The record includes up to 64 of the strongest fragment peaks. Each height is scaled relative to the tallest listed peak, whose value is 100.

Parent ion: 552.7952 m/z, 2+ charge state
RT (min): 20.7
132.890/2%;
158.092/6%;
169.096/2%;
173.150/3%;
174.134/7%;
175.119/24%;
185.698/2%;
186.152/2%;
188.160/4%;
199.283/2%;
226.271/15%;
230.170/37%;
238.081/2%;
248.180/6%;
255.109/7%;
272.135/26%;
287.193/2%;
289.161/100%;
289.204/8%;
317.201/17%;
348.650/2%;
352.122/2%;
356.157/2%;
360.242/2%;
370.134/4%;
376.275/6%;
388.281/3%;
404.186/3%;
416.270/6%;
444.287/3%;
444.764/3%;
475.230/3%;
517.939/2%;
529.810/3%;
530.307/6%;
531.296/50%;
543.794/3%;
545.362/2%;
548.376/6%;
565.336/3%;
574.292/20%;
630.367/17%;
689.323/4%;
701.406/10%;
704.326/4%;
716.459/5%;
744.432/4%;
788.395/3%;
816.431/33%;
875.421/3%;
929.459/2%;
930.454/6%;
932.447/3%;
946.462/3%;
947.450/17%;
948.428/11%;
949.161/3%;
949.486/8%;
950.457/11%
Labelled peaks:
175.12  y1
289.16  y2
404.19  y3
475.23  y4
574.29  y5
689.32  y6
788.40  y7
317.20  b1
416.27  b2
531.30  b3
630.37  b4
701.41  b5
816.43  b6
158.09  y1-NH3
272.14  y2-NH3
289.20  a1
388.28  a2
543.79  parent-H2O++
230.17  whole tag
Possible peptides:
  [TMT6plex]-SVDVADNR, 0.99
Mods: a TMT 6/10/11-plex tag on the N-terminus | Elemental formula: C42[13C]4H78N13[15N]O17 | Explained intensity: 67% | Backbone bonds with an ion: 7 of 7 | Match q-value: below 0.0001 | Species: Homo sapiens | Observed mass: 1103.576 Da

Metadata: Organism of origin: Homo sapiens. The sample: strain: SaOS-2; material: osteosarcoma cells; tmt mix: MST4 overexpression and empty vector control, three replicates each. Protease used: trypsin. For these measurements the instrument was Orbitrap Fusion and fragmentation was done by HCD.